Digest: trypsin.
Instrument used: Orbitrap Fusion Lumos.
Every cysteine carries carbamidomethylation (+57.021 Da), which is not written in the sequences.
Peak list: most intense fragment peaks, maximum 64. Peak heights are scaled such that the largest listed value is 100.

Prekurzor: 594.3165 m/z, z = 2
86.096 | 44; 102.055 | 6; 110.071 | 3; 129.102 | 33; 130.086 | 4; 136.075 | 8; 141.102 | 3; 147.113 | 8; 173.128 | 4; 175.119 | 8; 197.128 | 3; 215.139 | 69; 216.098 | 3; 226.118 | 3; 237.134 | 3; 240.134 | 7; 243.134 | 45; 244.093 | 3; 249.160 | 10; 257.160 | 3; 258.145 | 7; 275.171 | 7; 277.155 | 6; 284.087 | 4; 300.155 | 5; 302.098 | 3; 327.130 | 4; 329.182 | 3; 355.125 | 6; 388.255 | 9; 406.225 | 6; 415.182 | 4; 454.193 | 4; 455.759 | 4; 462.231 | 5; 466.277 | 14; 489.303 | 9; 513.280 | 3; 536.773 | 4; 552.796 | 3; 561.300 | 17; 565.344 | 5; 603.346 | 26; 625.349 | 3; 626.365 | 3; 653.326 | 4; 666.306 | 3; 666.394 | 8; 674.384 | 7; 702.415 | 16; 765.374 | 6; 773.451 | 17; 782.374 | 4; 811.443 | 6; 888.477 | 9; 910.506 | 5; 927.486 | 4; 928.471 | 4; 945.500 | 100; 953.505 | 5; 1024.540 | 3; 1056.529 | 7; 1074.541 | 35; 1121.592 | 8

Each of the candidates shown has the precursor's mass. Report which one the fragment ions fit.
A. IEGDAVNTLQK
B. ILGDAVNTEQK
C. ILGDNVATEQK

A
For the b and y ions, the match counts are 13 for A, 3 for B and 3 for C.

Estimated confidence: 0.99
Peak assignments: 86.096 -> imm. L/I, 102.055 -> imm. E, 129.102 -> y1-H2O, 130.086 -> y1-NH3, 147.113 -> y1, 215.139 -> a2, 216.098 -> int(NT), 243.134 -> b2, 244.093 -> int(GDA), 257.160 -> y2-H2O, 258.145 -> y2-NH3, 275.171 -> y2, 284.087 -> int(EGD-H2O), 300.155 -> b3, 302.098 -> int(EGD), 329.182 -> int(NTL), 388.255 -> y3, 415.182 -> b4, 489.303 -> y4, 603.346 -> y5, 702.415 -> y6, 773.451 -> y7, 782.374 -> b8-H2O, 888.477 -> y8, 927.486 -> y9-H2O, 928.471 -> y9-NH3, 945.500 -> y9, 1056.529 -> y10-H2O, 1074.541 -> y10
Likely also present: YIVHLVSNNK, charge 2, m/z 593.83; its peaks: 277.155 -> b2, 462.231 -> y4, 513.280 -> b4, 561.300 -> y5, 626.365 -> b5, 674.384 -> y6, 811.443 -> y7, 910.506 -> y8